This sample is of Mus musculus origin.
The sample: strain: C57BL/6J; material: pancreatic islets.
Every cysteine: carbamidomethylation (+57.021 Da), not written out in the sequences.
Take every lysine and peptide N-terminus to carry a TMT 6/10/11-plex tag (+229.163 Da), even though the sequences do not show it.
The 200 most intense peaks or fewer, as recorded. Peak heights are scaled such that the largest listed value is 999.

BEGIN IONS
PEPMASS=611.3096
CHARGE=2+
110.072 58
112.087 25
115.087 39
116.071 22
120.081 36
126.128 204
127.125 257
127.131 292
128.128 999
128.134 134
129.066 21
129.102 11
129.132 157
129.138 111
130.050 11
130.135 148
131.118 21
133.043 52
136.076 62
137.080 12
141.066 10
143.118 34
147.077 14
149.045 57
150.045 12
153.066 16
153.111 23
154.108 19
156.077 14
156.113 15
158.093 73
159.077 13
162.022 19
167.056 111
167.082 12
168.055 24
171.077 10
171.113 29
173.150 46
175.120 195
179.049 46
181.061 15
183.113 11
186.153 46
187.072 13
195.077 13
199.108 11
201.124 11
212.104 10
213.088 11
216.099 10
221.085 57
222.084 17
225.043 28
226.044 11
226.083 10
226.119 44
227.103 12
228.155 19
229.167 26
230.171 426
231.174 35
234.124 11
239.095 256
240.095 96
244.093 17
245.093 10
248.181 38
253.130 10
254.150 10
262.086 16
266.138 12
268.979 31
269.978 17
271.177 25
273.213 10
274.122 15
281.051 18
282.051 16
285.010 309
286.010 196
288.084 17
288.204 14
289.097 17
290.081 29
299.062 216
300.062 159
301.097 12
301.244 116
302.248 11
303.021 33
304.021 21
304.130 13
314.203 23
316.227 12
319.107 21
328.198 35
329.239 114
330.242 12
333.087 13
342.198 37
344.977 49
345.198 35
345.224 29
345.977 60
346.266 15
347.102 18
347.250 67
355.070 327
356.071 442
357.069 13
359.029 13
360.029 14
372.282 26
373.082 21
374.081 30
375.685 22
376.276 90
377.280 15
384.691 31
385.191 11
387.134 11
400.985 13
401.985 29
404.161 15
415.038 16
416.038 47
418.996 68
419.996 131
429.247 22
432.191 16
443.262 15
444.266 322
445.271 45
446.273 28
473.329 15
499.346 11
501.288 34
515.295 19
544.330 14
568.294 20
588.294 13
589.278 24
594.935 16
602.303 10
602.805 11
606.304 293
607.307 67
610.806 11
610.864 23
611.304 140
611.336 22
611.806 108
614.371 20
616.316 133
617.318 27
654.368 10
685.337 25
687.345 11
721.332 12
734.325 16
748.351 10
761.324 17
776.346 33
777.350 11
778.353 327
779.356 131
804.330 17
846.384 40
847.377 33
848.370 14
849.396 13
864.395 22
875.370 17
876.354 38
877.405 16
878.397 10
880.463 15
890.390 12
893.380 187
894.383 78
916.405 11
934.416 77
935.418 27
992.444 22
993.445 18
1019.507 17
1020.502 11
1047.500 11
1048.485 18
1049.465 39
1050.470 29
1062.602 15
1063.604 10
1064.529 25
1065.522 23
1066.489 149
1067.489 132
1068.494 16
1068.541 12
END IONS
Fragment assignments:
ion	m/z
y1 +R	175.120
y2 +L	288.204
y3 +G	345.224
y5 +CT	606.304
y6 +N[+0.9840]	721.332
y7 +G	778.353
y8 +D	893.380
b1 +V	329.239
b2 +D	444.266
b3 +G	501.288
b4 +N[+0.9840]	616.316
b5 +C	776.346
b7 +TG	934.416
b8 +L	1047.500
y1-NH3	158.093
y2-NH3	271.177
y3-NH3	328.198
y4-NH3	429.247
y5-H2O	588.294
y5-NH3	589.278
y7-NH3	761.324
y8-H2O	875.370
y8-NH3	876.354
b7-H2O	916.405
a1	301.244
a5	748.351
a8	1019.507
precursor-H2O++	602.303
precursor++	611.304
internal-DGN[+0.9840]	288.084
internal-CTG-H2O	301.097
internal-CTG	319.107
internal-GN[+0.9840]C	333.087
internal-CTGL	432.191
Imm-R-NH3	112.087
Imm-C(cam)	133.043
cleaved tag	230.171
tag reporter	126.128
tag reporter	127.125
tag reporter	127.131
tag reporter	128.128
tag reporter	128.134
tag reporter	129.132
tag reporter	129.138
tag reporter	130.135
cleaved tag M+1	231.174
a1 M+1	302.248
b1 M+1	330.242
b2 M+1	445.271
b2 M+2	446.273
precursor-H2O++ M+1	602.805
y5 M+1	607.307
precursor++ M+1	611.806
b4 M+1	617.318
b5 M+1	777.350
y7 M+1	779.356
y8 M+1	894.383
b7 M+1	935.418
a8 M+1	1020.502
Best hit: VDGN[+0.9840]CTGLR
ID confidence: 0.99
Molecular formula: C46[13C]4H85N14[15N]O18S
Precursor error: +2.0 ppm
Organism: Mus musculus
Measured neutral mass: 1220.605 Da
Order taken from the database: none